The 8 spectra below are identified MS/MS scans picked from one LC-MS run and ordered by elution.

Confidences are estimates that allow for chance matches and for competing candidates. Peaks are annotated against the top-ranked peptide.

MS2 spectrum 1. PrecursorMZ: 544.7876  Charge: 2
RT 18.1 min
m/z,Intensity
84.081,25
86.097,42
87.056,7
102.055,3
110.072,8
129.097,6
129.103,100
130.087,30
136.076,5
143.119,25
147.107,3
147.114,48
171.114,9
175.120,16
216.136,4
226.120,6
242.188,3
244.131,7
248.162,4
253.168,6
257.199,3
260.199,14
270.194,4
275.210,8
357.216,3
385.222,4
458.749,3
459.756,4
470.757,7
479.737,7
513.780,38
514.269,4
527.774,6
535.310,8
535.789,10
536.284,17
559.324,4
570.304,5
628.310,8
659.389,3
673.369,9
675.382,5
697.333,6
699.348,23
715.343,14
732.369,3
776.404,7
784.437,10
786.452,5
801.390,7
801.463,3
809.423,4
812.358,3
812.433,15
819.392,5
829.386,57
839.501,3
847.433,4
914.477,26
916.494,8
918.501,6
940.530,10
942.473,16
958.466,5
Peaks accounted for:
Imm-K-NH3: 84.081
Imm-L/I: 86.097
Imm-N: 87.056
Imm-E: 102.055
y1-H2O: 129.103
y1-NH3: 130.087
y1: 147.114
y2-H2O: 242.188
b2-NH3: 253.168
y2: 260.199
b2: 270.194
y3-NH3: 357.216
b3: 385.222
y8-NH3^2: 479.737
b4: 514.269
precursor-H2O^2: 535.789
precursor-NH3^2: 536.284
b5: 628.310
b6-H2O: 697.333
b6: 715.343
a7: 801.390
b7-NH3: 812.358
y7: 819.392
b7: 829.386
a8: 914.477
b8: 942.473
y8-NH3: 958.466
Sequence: LRDENSNLK (prob. 0.99)

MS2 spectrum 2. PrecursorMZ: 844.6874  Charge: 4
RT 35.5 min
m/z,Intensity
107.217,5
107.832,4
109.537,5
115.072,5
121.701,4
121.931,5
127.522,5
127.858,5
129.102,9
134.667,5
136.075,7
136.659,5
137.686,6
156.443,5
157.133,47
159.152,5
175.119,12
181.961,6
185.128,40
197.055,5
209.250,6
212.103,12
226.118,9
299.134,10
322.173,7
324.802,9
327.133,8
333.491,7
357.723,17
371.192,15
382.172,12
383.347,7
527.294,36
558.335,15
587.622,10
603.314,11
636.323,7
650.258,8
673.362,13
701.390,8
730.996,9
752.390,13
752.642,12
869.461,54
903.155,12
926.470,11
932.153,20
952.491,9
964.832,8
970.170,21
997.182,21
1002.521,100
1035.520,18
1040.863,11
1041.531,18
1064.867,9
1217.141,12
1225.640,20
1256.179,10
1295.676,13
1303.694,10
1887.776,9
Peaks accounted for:
Imm-Y: 136.075
a2: 157.133
y1: 175.119
b2: 185.128
internal PN: 212.103
internal PQ: 226.118
internal PNS: 299.134
internal DPN: 327.133
y6^2: 357.723
b4: 371.192
y12^2: 701.390
y23^3: 869.461
y24^3: 903.155
y25^3: 932.153
y26^3: 970.170
y27^3: 1002.521
y28^3: 1040.863
y23^2: 1303.694
Sequence: ALADPNSTPQTFGRPGHINPLYAQDNGVLRR (prob. 0.90)

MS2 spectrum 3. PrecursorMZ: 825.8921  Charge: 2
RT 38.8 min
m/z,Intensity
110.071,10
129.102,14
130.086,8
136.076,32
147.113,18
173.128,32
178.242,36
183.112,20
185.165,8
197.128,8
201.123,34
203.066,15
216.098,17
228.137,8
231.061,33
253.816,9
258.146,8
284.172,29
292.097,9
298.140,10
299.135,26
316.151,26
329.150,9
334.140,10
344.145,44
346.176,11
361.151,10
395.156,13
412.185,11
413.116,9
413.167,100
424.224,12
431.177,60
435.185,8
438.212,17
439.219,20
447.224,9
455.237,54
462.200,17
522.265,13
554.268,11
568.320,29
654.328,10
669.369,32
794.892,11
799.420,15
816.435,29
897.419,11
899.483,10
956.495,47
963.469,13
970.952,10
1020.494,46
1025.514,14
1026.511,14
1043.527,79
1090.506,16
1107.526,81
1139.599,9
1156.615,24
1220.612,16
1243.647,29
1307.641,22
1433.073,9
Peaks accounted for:
Imm-H: 110.071
y1-H2O: 129.102
y1-NH3: 130.086
y1: 147.113
internal IS-CO: 173.128
internal IS-H2O: 183.112
internal IS: 201.123
a2: 203.066
b2: 231.061
internal LSG: 258.146
y2: 284.172
internal SGM[Oxidation]: 292.097
a3: 316.151
b3: 344.145
b4-H2O: 413.167
b4: 431.177
y4-NH3: 438.212
y4: 455.237
y10-CH4SO^2: 522.265
y10^2: 554.268
y5: 568.320
y12^2: 654.328
y6: 669.369
y7: 816.435
y9-CH4SO: 956.495
y8: 963.469
y9: 1020.494
y10-CH4SO: 1043.527
y10-NH3: 1090.506
y10: 1107.526
y11-CH4SO: 1156.615
y11: 1220.612
y12-CH4SO: 1243.647
y12: 1307.641
Sequence: DDISLSGM[Oxidation]FTLGNHK (prob. 0.99)

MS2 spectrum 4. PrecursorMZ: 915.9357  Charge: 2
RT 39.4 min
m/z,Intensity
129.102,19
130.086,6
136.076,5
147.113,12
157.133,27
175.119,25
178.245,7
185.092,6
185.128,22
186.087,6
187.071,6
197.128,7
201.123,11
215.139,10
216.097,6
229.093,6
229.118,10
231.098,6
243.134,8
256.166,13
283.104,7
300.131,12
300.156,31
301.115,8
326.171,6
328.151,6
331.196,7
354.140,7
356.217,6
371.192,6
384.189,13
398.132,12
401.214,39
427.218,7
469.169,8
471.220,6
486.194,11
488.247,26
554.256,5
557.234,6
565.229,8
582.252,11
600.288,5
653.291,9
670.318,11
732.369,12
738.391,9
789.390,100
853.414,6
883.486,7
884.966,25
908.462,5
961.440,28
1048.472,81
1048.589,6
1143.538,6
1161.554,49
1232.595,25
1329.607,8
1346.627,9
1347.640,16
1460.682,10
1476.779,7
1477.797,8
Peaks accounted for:
a2: 157.133
y1: 175.119
internal SP: 185.092
b2: 185.128
internal AN: 186.087
internal DA: 187.071
internal LS: 201.123
internal NN: 229.093
internal ID: 229.118
internal ANN: 300.131
b3: 300.156
internal DAN: 301.115
b4: 371.192
y3-NH3: 384.189
y3: 401.214
y4-NH3: 471.220
y4: 488.247
b6-NH3: 582.252
b7-NH3: 653.291
b7: 670.318
y6: 732.369
y7: 789.390
b9-NH3: 853.414
y9: 961.440
y10: 1048.472
y11-H2O: 1143.538
y11: 1161.554
y12: 1232.595
y13-NH3: 1329.607
y13: 1346.627
y14: 1460.682
Sequence: AIDANNALSGDGPFSPER (prob. 0.99)

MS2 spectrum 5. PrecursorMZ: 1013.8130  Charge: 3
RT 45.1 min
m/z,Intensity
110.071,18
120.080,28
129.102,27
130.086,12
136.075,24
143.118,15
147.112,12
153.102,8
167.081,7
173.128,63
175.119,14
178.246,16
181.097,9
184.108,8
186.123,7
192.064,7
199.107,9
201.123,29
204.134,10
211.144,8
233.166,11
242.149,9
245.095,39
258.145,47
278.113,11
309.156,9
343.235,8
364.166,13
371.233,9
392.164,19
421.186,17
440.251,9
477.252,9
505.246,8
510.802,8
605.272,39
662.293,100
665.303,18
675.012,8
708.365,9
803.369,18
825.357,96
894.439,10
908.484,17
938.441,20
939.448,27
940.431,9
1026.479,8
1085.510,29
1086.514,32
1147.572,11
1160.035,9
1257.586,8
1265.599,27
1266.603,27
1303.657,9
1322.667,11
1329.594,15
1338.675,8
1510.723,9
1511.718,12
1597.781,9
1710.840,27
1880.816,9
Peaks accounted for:
Imm-H: 110.071
Imm-F: 120.080
y1-H2O: 129.102
y1-NH3: 130.086
Imm-Y: 136.075
y1: 147.112
a2: 173.128
y2-H2O: 186.123
b2: 201.123
y2: 204.134
internal PM[Oxidation]: 245.095
b3: 258.145
a4: 343.235
y3: 364.166
b4: 371.233
internal PM[Oxidation]F: 392.164
y4: 421.186
b5-H2O: 440.251
internal PM[Oxidation]FI: 505.246
y6: 605.272
y7: 662.293
y12^2: 665.303
y8: 825.357
b9: 908.484
y9: 938.441
y10: 1085.510
y10 iso1: 1086.514
y12-CH4SO: 1265.599
b23^2: 1266.603
b13-H2O: 1303.657
y12: 1329.594
b16: 1710.840
Sequence: SIGLSIAEHPNTTQFNPM[Oxidation]FIYGPSGC[Carbamidomethyl]GK (prob. 0.99)

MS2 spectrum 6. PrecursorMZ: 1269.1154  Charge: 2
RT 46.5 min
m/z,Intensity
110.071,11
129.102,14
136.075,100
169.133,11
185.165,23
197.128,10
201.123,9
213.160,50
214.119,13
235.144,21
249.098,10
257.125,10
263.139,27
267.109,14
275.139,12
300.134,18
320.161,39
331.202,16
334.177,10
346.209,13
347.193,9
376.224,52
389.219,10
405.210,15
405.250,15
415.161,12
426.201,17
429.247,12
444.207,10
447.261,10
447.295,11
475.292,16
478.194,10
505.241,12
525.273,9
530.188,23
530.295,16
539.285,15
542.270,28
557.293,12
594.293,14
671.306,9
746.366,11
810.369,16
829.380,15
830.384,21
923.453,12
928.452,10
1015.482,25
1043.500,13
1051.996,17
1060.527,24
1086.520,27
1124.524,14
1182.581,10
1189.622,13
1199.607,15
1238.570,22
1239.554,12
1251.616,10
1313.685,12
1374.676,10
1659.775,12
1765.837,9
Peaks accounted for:
y1-H2O: 129.102
Imm-Y: 136.075
a2: 185.165
b2: 213.160
internal VYA: 334.177
y3: 346.209
b3: 376.224
internal YVY: 426.201
y4-CH4SO: 429.247
a4: 447.295
b4: 475.292
internal YAQD: 478.194
internal VYVY: 525.273
y5-CH4SO: 530.295
y5: 594.293
y7-CH4SO: 746.366
y7: 810.369
y8: 923.453
y11-CH4SO: 1060.527
y11: 1124.524
b10-H2O: 1182.581
y12: 1238.570
Sequence: LVYVYAQDFTVNGGSLSETM[Oxidation]AQK (prob. 0.90)

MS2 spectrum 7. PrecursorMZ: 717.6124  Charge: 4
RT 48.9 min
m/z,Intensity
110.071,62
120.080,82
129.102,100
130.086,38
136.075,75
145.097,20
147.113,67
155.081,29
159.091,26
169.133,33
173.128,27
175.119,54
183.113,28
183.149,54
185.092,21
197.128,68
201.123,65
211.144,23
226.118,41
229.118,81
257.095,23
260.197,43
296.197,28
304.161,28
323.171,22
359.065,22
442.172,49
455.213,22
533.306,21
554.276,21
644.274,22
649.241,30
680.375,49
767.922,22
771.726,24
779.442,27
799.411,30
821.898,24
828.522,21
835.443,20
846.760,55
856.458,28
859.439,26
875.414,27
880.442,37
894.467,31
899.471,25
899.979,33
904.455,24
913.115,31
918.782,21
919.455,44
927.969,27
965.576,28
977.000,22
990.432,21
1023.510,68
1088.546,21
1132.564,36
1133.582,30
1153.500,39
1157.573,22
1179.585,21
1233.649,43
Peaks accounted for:
Imm-H: 110.071
y1-H2O: 129.102
y1-NH3: 130.086
Imm-Y: 136.075
y1: 147.113
a2: 201.123
b2: 229.118
y2: 260.197
y19^3: 771.726
y13^2: 799.411
y7: 828.522
y21^3: 846.760
y22^3: 880.442
y15^2: 899.471
y15^2 iso1: 899.979
y23^3: 918.782
y8: 965.576
y18^2: 1088.546
Sequence: IDTPQHSYQSLNEM[Oxidation]LEHVENLLIK (prob. 0.90)
Looks chimeric with: ATDKPFLM[Oxidation]PIEDVFSITGR, 3+, precursor 718.37. Ions: y1 175.119, y5 533.306, y6 680.375, y7 779.442, y8 894.467, y9 1023.510, y11 1233.649

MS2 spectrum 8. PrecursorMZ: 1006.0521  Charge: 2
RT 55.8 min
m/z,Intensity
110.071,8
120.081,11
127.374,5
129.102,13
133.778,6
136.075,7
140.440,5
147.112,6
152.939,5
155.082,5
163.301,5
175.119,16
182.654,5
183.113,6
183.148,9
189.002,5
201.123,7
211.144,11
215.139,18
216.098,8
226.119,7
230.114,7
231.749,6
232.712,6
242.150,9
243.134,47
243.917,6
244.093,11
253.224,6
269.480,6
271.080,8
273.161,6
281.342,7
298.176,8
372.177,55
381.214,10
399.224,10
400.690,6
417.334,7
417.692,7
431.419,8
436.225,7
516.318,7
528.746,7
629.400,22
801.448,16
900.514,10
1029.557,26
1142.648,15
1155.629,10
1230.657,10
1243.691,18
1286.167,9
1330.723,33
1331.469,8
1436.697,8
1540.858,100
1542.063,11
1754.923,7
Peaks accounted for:
y1: 175.119
internal IS-H2O: 183.113
internal PI-CO: 183.148
internal IS: 201.123
internal PI: 211.144
a2: 215.139
b2: 243.134
internal PIS: 298.176
b3: 372.177
internal PIST: 399.224
y4: 516.318
y5: 629.400
y7: 801.448
y8: 900.514
y9: 1029.557
y10: 1142.648
y11: 1243.691
y12: 1330.723
y14: 1540.858
Sequence: IEEVPISTIEVGDLLEVR (prob. 0.99)

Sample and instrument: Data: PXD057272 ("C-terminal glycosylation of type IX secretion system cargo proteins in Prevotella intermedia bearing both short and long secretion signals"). This one is from Prevotella intermedia ATCC 25611 = DSM 20706. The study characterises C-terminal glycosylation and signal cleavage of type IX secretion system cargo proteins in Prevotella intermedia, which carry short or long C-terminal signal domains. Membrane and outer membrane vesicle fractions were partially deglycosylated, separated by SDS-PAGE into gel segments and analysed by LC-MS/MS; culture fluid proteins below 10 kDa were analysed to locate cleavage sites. Conditions of this sample: strain: ATCC 25611; medium: brain-heart infusion and tryptic soy broth with hemin, vitamin K and cysteine; time: 24 h growth. The enzyme used for digestion was trypsin. Instrument = Orbitrap Fusion Lumos.